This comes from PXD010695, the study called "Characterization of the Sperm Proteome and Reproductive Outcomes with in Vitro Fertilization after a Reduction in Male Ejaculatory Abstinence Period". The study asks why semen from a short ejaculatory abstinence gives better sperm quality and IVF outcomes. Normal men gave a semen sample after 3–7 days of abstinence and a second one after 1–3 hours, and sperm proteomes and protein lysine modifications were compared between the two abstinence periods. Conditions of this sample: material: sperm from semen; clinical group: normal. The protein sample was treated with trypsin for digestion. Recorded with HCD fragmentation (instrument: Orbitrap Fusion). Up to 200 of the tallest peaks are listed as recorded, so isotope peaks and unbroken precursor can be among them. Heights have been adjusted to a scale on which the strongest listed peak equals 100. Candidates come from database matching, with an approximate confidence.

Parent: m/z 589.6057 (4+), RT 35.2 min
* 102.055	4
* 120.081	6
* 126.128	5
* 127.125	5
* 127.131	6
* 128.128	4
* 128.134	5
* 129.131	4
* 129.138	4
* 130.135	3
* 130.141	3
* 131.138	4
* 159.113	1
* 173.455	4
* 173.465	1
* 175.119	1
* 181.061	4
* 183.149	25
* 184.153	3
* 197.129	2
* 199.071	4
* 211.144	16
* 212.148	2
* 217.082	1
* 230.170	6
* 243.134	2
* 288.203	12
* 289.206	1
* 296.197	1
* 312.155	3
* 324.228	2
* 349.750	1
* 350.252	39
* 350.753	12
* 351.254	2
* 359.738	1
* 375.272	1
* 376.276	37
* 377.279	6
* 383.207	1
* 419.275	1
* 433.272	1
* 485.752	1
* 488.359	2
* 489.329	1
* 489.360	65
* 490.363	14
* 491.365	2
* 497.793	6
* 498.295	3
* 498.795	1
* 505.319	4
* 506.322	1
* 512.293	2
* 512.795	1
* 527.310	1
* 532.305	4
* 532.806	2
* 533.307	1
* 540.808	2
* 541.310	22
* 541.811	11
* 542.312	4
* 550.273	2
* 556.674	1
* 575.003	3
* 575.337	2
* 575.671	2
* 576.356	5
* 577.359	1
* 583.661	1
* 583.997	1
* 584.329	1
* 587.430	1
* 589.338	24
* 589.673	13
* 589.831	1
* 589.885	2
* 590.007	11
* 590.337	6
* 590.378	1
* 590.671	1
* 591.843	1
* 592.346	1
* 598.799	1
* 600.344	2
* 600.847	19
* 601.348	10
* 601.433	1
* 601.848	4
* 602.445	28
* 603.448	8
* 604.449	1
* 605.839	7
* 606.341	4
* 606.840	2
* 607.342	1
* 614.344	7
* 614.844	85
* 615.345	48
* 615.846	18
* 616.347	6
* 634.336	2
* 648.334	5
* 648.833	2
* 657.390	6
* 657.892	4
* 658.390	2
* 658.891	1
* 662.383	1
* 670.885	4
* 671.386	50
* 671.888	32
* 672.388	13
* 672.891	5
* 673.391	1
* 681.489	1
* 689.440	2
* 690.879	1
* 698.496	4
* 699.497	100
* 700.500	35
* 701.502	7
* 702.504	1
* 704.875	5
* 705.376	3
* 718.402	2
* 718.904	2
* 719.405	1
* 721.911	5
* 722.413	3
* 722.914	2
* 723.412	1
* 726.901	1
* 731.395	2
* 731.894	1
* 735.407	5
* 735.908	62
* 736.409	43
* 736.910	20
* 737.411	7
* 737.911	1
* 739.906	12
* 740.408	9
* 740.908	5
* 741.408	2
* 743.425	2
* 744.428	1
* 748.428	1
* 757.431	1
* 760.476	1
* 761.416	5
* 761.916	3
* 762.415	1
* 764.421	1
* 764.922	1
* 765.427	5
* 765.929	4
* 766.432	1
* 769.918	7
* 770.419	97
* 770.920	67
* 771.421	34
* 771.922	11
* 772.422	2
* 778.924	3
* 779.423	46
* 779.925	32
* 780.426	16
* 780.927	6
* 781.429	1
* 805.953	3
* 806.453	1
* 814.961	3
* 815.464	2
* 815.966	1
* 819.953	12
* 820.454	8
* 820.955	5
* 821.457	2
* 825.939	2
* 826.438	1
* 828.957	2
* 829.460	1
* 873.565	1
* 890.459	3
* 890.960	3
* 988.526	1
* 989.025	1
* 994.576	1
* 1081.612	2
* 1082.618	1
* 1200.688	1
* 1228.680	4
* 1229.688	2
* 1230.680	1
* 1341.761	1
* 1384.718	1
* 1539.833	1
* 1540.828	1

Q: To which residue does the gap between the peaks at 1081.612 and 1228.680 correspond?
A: Peak-to-peak difference 147.068; matches phenylalanine (F), residue mass 147.068.

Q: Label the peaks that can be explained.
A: {"376.276": "y(1) +K(+229.16)", "489.360": "y(2) +L", "602.445": "y(3) +L", "699.497": "y(4) +P", "350.252": "y(4) 2+", "587.430": "b(1) +(+229.16)-K(+229.16)", "359.738": "b(2) 2+ +M", "433.272": "b(3) 2+ +F", "994.576": "b(4) +E", "497.793": "b(4) 2+", "1081.612": "b(5) +S", "541.310": "b(5) 2+", "1228.680": "b(6) +F", "614.844": "b(6) 2+", "1341.761": "b(7) +I", "671.386": "b(7) 2+", "735.908": "b(8) 2+ +E", "779.423": "b(9) 2+ +S", "828.957": "b(10) 2+ +V", "681.489": "y(4)-H2O", "532.305": "b(5)-H2O 2+", "605.839": "b(6)-H2O 2+", "662.383": "b(7)-H2O 2+", "726.901": "b(8)-H2O 2+", "1539.833": "b(9)-H2O", "770.419": "b(9)-H2O 2+", "819.953": "b(10)-H2O 2+", "1200.688": "a(6)", "183.149": "int. PL-CO", "197.129": "int. VP", "199.071": "int. ES-H2O", "211.144": "int. PL", "217.082": "int. ES", "243.134": "int. IE", "324.228": "int. PLL", "102.055": "imm. E", "120.081": "imm. F", "230.170": "cleaved tag", "126.128": "reporter", "127.125": "reporter", "127.131": "reporter", "128.128": "reporter", "128.134": "reporter", "129.131": "reporter", "129.138": "reporter", "130.135": "reporter", "130.141": "reporter", "131.138": "reporter", "184.153": "int. PL-CO 13C", "212.148": "int. PL 13C", "350.753": "y(4) 2+ 13C", "351.254": "y(4) 2+ 13C2", "377.279": "y(1) 13C", "490.363": "y(2) 13C", "491.365": "y(2) 13C2", "498.295": "b(4) 2+ 13C", "498.795": "b(4) 2+ 13C2", "532.806": "b(5)-H2O 2+ 13C", "533.307": "b(5)-H2O 2+ 13C2", "541.811": "b(5) 2+ 13C", "542.312": "b(5) 2+ 13C2", "603.448": "y(3) 13C", "604.449": "y(3) 13C2", "606.341": "b(6)-H2O 2+ 13C", "606.840": "b(6)-H2O 2+ 13C2", "607.342": "b(6)-H2O 2+ 13C3", "615.345": "b(6) 2+ 13C", "615.846": "b(6) 2+ 13C2", "616.347": "b(6) 2+ 13C3", "671.888": "b(7) 2+ 13C", "672.388": "b(7) 2+ 13C2", "672.891": "b(7) 2+ 13C3", "700.500": "y(4) 13C", "701.502": "y(4) 13C2", "702.504": "y(4) 13C3", "736.409": "b(8) 2+ 13C", "736.910": "b(8) 2+ 13C2", "737.411": "b(8) 2+ 13C3", "770.920": "b(9)-H2O 2+ 13C", "771.421": "b(9)-H2O 2+ 13C2", "771.922": "b(9)-H2O 2+ 13C3", "779.925": "b(9) 2+ 13C", "780.426": "b(9) 2+ 13C2", "780.927": "b(9) 2+ 13C3", "820.454": "b(10)-H2O 2+ 13C", "820.955": "b(10)-H2O 2+ 13C2", "821.457": "b(10)-H2O 2+ 13C3", "829.460": "b(10) 2+ 13C", "1082.618": "b(5) 13C", "1229.688": "b(6) 13C", "1540.828": "b(9)-H2O 13C"}

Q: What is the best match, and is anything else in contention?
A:
1. (+229.16)-K(+229.16)MFESFIESVPLLK(+229.16), 99%

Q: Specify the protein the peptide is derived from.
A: cAMP-dependent protein kinase type II-alpha regulatory subunit (PRKAR2A, P13861), residues 250 to 263.

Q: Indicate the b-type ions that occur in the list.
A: b1, b2, b3, b4, b5, b6, b7, b8, b9 and b10.

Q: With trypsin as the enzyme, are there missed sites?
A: Missed sites: 1, after K1.

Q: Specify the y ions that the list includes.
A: y1, y2, y3 and y4.